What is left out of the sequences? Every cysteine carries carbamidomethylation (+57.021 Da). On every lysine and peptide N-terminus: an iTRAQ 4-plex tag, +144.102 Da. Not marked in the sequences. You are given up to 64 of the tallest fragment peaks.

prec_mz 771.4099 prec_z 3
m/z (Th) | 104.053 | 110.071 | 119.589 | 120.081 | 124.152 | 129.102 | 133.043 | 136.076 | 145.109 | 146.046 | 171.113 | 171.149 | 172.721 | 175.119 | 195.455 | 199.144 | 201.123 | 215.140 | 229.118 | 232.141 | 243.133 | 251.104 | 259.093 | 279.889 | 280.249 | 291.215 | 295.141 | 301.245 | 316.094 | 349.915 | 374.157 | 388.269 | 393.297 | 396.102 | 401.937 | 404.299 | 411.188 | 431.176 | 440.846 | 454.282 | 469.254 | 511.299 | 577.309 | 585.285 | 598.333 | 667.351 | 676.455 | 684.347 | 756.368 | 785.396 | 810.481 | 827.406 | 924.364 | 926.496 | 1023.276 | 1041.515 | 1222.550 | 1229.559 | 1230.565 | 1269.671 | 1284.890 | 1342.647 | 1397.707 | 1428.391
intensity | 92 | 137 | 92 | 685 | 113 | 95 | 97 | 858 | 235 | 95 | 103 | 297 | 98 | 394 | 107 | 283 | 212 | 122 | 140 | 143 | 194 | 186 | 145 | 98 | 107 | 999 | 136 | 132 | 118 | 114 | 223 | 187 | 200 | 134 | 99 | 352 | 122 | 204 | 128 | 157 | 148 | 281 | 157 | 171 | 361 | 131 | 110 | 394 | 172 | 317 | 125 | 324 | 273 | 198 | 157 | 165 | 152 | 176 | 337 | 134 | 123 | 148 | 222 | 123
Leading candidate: YNYVTPTNYLELVSGYK, probability 99%
PTMs: only the fixed ones
Elemental formula: C103[13C]6H162N22[15N]2O31
Theoretical neutral mass: 2311.1980 Da
Intensity explained: 29%
Bonds covered: 8 of 16
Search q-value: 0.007
Protein match: Dynein axonemal heavy chain 2 (Dnah2, P0C6F1)
Position in protein: 3003-3019
Organism: Mus musculus
Observed mass: 2311.208 Da
Stretches of unproven order: Y1-Y3, P6-E11, L12-V13
Assignments: [(136.076, "immonium Y"), (145.109, "cleaved tag"), (291.215, "y1"), (454.282, "y2"), (511.299, "y3"), (585.285, "b3"), (598.333, "y4"), (684.347, "b4"), (785.396, "b5"), (810.481, "y6")]

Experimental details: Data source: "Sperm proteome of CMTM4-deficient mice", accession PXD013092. Taxonomy: Mus musculus. Experimental condition: material: sperm; itraq mix: Cmtm4 knockout and wild type. Proteins were digested with trypsin. Instrument | Q Exactive.